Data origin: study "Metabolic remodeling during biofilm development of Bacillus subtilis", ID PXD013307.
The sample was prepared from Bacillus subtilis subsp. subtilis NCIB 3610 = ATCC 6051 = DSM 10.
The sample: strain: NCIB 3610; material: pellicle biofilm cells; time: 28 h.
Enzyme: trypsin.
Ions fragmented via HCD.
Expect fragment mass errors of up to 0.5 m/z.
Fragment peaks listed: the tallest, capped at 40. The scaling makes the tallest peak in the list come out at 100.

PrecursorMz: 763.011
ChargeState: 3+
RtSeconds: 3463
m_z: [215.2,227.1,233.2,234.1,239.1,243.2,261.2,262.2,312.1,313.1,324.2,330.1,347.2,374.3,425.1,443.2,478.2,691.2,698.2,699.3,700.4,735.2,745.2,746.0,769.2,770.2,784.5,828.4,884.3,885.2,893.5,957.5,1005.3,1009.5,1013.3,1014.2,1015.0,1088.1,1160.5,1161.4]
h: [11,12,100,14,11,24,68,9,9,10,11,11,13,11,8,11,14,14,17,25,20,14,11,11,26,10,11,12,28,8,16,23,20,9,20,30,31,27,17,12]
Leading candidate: IFLEEAWHTFEDAGYMGDR - very high, 99%
Modifications: none
Molecular formula: C104H143N25O32S
Calculated monoisotopic mass: 2286.0052 Da
Explained intensity: 55%
Bonds covered: 10 of 18
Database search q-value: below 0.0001
Source protein: Polyketide synthase PksM (pksM, P40872)
Position in protein: 3616-3634
Neutral mass: 2286.011 Da
Order not shown by the fragments: I1-F2, A6-T9, G14-Y15, G17-R19
Peak identities: 233.2: a(2); 261.2: b(2); 330.1: y(3)-NH3; 347.2: y(3); 374.3: b(3); 478.2: y(4); 698.2: y(6); 769.2: y(7); 770.2: y(7) isotope; 828.4: y(14)++; 884.3: y(8); 885.2: y(8) isotope; 957.5: y(16)++; 1013.3: y(9); 1014.2: y(17)++; 1160.5: y(10); 1161.4: y(10) isotope